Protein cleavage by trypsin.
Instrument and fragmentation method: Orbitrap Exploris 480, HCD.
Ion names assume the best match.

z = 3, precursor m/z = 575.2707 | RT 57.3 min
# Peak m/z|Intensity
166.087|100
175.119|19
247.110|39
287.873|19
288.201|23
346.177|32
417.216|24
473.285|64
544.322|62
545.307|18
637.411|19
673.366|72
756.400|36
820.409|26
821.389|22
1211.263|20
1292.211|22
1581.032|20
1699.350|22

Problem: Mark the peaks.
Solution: 175.119 is y1+, 288.201 is y2+, 473.285 is y4+, 544.322 is y5+, 673.366 is y6+, 820.409 is y7+, 247.110 is b2+, 346.177 is b3+, 417.216 is b4+, 756.400 is y7-CH4SO+

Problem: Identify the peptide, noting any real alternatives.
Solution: VM[Oxidation]VATQEEM[Oxidation]EAANLR (prob. 99%)

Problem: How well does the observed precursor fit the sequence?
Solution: The theoretical value, m/z 575.2712, yields a relative error of -0.8 ppm.

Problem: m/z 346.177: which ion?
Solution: What appears at m/z 346.177 is b3+, namely the first 3 residues (VMV), charge 1+.

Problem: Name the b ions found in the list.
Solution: b2, b3 and b4.

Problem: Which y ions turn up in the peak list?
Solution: y1, y2, y4, y5, y6 and y7.